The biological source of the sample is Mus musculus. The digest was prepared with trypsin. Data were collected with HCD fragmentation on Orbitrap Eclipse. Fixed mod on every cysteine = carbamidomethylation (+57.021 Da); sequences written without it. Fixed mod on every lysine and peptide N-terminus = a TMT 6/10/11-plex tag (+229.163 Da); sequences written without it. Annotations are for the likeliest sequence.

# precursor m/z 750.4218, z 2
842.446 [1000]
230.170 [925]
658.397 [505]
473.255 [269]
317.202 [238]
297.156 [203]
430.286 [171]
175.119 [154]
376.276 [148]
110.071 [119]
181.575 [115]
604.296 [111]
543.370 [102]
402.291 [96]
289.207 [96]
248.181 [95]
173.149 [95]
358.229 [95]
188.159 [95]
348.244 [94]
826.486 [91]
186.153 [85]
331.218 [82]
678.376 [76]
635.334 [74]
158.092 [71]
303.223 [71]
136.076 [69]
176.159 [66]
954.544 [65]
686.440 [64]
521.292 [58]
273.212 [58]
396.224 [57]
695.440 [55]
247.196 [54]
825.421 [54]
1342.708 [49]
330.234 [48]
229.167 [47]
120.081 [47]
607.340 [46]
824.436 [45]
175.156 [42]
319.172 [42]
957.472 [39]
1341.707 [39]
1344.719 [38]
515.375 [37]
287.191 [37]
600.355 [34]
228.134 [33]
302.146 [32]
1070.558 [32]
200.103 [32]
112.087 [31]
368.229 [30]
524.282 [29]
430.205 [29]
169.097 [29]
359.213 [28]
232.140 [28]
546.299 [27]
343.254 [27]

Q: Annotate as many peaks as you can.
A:
y1: 175.119
y2: 232.140
y3: 319.172
y5: 546.299
y8: 842.446
y9: 957.472
y10: 1070.558
b1: 317.202
b2: 430.286
b3: 543.370
b4: 658.397
b6: 826.486
b7: 954.544
y1-NH3: 158.092
y3-NH3: 302.146
y4-NH3: 430.205
y8-H2O: 824.436
y8-NH3: 825.421
a1: 289.207
a2: 402.291
a3: 515.375
PA internal: 169.097
AQ internal: 200.103
QV internal: 228.134
PAQ internal: 297.156
PAQV internal: 396.224
PAQVQ internal: 524.282
imm. R-NH3: 112.087
whole tag: 230.170

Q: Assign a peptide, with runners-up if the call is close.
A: SLLDPAQVQSGR
ID confidence: very high

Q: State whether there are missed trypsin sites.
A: Zero missed sites.

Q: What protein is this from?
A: ARF GTPase-activating protein GIT1 (Git1, Q68FF6), residues 79 to 90.

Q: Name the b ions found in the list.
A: b1, b2, b3, b4, b6 and b7.

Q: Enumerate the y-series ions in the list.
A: y1, y2, y3, y5, y8, y9 and y10.